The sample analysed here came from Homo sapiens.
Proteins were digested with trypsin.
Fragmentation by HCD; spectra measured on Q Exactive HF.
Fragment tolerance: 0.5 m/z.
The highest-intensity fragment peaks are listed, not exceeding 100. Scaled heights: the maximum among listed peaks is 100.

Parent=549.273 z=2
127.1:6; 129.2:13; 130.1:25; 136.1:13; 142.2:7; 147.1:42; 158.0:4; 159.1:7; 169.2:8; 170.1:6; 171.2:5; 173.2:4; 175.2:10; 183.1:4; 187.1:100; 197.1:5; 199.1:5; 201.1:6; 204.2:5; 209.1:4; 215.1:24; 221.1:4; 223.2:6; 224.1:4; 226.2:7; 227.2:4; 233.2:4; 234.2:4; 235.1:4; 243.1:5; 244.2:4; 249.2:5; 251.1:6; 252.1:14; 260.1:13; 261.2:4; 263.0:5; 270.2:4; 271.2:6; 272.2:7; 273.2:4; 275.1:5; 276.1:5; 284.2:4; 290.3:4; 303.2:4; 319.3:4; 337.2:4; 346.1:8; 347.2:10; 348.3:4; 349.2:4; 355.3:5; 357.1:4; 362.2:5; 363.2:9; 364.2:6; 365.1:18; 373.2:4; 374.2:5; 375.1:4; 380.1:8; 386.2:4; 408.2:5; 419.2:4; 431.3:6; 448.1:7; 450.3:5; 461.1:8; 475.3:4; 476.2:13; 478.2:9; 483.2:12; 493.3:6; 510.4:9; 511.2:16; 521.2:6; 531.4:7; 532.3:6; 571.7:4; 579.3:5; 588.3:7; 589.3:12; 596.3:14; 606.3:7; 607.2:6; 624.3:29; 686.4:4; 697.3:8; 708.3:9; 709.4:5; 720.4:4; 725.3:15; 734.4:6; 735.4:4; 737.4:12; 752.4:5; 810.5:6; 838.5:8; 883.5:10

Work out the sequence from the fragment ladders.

The precursor ion (m/z 549.273, charge 2+) has a neutral mass of 1096.531 Da.

y fragments, read from the C-terminus, starting with one water and one proton (19.018):
y1 147.1: +128.1 = K/Q
y2 260.1: +113.0 = L/I
y3 373.2: +113.1 = L/I
y4 510.4: +137.2 = H
y5 624.3: +113.9 = N
y6 752.4: +128.1 = K/Q
y7 883.5: +131.1 = M
Interval from the last y ion to the full peptide (MH+): 214.0 = tentatively D + V, or L/I + T, order unknown

In the b series, reading runs from the N-terminus and begins at a proton (1.007):
b2 215.1: +214.1 = tentatively D + V, or L/I + T, order unknown
b3 346.1: +131.0 = M
b5 588.3: +242.2 = tentatively E + L/I, or K/Q + N, order unknown
b6 725.3: +137.0 = H
b7 838.5: +113.2 = L/I
Taking water and the last b ion from MH+ leaves 241.0 = tentatively K/Q + L/I, order unknown

Partial sequence: [214.1]M(K/Q)NHLL(K/Q). Leu and Ile weigh the same, so both are written L.

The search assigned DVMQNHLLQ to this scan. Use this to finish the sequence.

- DV: calculated 214.095, observed 214.1
Calculated mass 1096.534 Da; observed 1096.531 Da.

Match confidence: 99%
Annotated peaks: 147.1 y1, 260.1 y2, 373.2 y3, 510.4 y4, 624.3 y5, 752.4 y6, 883.5 y7, 215.1 b2, 346.1 b3, 588.3 b5, 725.3 b6, 363.2 b6(2+), 838.5 b7, 129.2 y1-18, 130.1 y1-17, 243.1 y2-17, 355.3 y3-18, 493.3 y4-17, 197.1 b2-18, 708.3 b6-17, 187.1 a2, 697.3 a6, 709.4 b6-17 iso1